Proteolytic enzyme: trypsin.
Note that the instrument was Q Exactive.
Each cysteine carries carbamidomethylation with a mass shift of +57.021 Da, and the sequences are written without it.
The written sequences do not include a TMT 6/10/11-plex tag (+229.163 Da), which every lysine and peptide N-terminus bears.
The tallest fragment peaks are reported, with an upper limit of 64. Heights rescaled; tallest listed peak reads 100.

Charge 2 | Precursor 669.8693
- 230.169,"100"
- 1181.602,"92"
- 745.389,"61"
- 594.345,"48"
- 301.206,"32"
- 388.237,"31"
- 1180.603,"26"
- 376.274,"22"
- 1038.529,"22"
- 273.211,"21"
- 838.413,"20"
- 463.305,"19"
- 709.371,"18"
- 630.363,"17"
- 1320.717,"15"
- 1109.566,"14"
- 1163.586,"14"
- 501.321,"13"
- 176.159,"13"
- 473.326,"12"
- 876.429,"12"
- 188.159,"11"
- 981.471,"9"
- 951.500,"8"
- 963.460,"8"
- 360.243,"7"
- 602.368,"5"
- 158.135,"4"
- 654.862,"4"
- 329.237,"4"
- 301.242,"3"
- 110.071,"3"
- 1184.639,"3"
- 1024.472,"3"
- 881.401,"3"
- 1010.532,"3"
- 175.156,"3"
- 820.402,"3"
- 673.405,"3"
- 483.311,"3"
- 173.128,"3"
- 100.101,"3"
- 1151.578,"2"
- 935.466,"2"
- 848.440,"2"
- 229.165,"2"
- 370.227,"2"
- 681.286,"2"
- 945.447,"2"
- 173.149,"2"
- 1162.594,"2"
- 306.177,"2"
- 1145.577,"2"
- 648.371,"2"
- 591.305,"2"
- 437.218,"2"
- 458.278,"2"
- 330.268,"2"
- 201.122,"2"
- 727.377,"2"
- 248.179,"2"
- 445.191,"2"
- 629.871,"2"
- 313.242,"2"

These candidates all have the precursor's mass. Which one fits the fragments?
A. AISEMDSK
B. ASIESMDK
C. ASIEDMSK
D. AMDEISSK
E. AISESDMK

Option C, ASIEDMSK. Compare the matched b and y ions: 10 for A, 11 for B, 14 for C, 6 for D and 8 for E.

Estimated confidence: 99%
Identified fragments:
230.169: cleaved tag
745.389: b5
594.345: y3
301.206: b1
388.237: b2
376.274: y1
1038.529: y7
273.211: a1
838.413: y5
463.305: y2
709.371: y4
630.363: b4
501.321: b3
473.326: a3
876.429: b6
951.500: y6
963.460: b7
360.243: a2
602.368: a4
820.402: y5-H2O
483.311: b3-H2O
173.128: int SI-CO
935.466: a7
848.440: a6
370.227: b2-H2O
945.447: b7-H2O
201.122: int SI
727.377: b5-H2O
445.191: int SIED